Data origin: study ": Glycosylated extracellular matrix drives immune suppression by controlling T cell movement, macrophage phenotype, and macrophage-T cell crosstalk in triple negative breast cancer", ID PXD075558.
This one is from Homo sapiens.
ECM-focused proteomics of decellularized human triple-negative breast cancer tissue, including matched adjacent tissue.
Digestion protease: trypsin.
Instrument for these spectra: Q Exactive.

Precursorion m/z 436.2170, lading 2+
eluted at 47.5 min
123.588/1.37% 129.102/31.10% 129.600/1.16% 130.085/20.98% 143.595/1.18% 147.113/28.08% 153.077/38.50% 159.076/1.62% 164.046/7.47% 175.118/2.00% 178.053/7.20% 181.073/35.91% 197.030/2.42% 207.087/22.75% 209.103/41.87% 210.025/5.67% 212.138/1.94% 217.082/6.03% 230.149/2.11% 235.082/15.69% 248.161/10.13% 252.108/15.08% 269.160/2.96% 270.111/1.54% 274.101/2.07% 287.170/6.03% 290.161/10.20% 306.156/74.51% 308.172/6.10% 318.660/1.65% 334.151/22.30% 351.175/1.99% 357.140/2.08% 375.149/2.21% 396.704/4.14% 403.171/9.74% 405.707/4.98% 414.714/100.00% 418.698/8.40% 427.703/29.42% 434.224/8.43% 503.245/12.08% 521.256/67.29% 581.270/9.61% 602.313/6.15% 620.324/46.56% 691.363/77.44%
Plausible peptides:
1. [Carbamyl]-HAVSEGTK [high, 90%]
Elemental formula: C35H58N12O14
Calculated mass: 870.4195 Da
Cleavages seen: 6 of 7
Measured neutral mass: 870.419 Da
Fragment ions: y(1)-H2O 129.102 | y(1)-NH3 130.085 | y(1) 147.113 | a(1) 153.077 | internal GT 159.076 | b(1) 181.073 | y(4)-NH3^2+ 209.103 | internal SE 217.082 | y(2)-H2O 230.149 | y(2) 248.161 | b(2) 252.108 | internal SEG 274.101 | y(3)-H2O 287.170 | b(3) 351.175 | internal SEGT 375.149 | precursor-NH3^2+ 427.703 | y(4) 434.224 | y(5)-H2O 503.245 | y(5) 521.256 | y(6)-H2O 602.313 | y(6) 620.324 | y(7) 691.363